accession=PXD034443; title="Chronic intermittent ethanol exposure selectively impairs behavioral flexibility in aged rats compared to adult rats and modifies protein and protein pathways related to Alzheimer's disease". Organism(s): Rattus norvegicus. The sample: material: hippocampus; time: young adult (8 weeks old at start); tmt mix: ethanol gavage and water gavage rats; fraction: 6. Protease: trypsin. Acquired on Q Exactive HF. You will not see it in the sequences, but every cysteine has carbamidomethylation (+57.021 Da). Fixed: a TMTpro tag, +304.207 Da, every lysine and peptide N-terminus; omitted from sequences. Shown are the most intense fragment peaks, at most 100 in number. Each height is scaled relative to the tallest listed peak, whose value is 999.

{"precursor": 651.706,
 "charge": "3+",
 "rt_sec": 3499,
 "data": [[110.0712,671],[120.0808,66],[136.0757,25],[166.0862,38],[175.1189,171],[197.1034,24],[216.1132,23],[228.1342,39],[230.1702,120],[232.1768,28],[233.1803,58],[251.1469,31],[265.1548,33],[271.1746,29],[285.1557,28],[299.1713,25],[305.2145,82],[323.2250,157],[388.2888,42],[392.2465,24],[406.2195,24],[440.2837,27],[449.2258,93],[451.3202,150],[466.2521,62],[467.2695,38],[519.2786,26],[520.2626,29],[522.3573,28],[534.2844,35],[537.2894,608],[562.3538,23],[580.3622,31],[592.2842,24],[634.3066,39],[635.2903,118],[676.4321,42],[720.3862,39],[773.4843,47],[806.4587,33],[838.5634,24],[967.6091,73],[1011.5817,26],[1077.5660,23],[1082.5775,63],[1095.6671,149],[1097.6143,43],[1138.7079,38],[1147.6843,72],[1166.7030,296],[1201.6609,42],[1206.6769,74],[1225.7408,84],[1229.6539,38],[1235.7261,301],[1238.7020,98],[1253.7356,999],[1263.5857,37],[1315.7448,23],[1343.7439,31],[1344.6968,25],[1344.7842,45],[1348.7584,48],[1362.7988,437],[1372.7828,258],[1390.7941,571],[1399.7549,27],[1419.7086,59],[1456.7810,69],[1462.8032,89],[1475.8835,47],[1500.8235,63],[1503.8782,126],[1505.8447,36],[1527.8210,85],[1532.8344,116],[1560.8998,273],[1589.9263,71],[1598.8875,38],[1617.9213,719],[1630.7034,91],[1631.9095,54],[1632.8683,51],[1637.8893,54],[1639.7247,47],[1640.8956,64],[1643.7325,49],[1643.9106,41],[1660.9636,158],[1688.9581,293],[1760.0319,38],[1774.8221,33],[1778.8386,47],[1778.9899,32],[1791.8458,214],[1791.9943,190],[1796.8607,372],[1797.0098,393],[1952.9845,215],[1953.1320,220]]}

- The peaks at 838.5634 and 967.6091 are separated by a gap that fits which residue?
  The distance between the peaks is 129.0457, which fits the residue mass of glutamate (E), 129.0426.

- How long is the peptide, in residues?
  13 residues.

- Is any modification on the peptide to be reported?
  No, none.

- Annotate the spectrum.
  b6 1253.7356
b10 1617.9213
Imm-H 110.0712
b7 1390.7941
a7 1362.7988
b6-H2O 1235.7261
b5 1166.7030
b11 1688.9581
b9 1560.8998
b7-H2O 1372.7828
a11 1660.9636
b4 1095.6671
b8 1503.8782
a6 1225.7408
cleaved tag 305.2145
b3 967.6091
a10 1589.9263
Imm-F 120.0808
a8 1475.8835
internal LGG 228.1342
y1 166.0862
a5 1138.7079
y2 265.1548
internal GGAV 285.1557
internal LGGA 299.1713
b2 838.5634
internal KE 562.3538

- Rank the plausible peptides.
  TKEQASHLGGAVF
Reliability: near certain, 99%

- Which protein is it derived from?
  Beta-synuclein (Sncb, Q63754), residues 59 to 71.